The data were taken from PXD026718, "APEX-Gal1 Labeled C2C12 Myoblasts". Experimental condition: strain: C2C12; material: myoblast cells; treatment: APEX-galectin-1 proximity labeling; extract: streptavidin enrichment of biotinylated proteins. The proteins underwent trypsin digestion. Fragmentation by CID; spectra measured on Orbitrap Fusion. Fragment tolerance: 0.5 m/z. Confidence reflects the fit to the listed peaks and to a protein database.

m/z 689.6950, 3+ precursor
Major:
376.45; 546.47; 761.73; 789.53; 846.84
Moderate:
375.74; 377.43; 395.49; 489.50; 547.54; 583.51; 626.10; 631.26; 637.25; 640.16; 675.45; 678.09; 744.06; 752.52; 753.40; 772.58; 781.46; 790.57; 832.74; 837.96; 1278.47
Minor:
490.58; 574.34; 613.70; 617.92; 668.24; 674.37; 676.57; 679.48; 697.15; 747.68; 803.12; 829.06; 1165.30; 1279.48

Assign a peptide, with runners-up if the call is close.
SAAPHPGDIGDFINEGLK[TMT6plex]
ID confidence: 99%

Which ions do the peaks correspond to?
376.45 is y1; 489.50 is y2; 546.47 is y3; 675.45 is y4; 789.53 is y5; 395.49 is y5^2; 668.24 is y10^2; 613.70 is y15^3; 637.25 is y16^3; 583.51 is b12^2; 1278.47 is b13; 640.16 is b13^2; 697.15 is b14^2; 761.73 is b15^2; 846.84 is b17^2; 772.58 is y5-NH3; 574.34 is b12-H2O^2; 752.52 is b15-H2O^2; 377.43 is y1 isotope; 490.58 is y2 isotope; 547.54 is y3 isotope; 676.57 is y4 isotope; 790.57 is y5 isotope; 1279.48 is b13 isotope

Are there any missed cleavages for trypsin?
None were missed.